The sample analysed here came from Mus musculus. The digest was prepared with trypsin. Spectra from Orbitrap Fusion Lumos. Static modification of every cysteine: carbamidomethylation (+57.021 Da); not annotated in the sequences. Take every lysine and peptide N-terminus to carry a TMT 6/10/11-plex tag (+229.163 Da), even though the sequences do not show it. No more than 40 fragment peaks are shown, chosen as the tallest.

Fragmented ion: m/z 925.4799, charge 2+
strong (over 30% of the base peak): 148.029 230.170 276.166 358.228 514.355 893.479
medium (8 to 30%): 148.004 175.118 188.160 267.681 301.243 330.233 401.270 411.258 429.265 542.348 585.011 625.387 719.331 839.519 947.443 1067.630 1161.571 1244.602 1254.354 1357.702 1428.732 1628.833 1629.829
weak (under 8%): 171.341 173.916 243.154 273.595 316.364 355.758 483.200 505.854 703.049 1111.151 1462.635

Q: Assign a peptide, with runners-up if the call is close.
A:
#1 QAIM(ox)TILDQEADTR - 99%

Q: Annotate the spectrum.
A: {"175.118": "y1", "230.170": "cleaved tag", "276.166": "y2", "330.233": "a1", "358.228": "b1", "401.270": "a2", "411.258": "b2-H2O", "429.265": "b2", "514.355": "a3", "542.348": "b3", "625.387": "b4-CH4SO", "719.331": "y6", "839.519": "b6-CH4SO", "893.479": "precursor-CH4SO(2+)", "947.443": "y8", "1067.630": "b8-CH4SO", "1161.571": "y10", "1244.602": "y11-CH4SO", "1428.732": "y13-CH4SO"}

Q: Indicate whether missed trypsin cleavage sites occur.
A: No.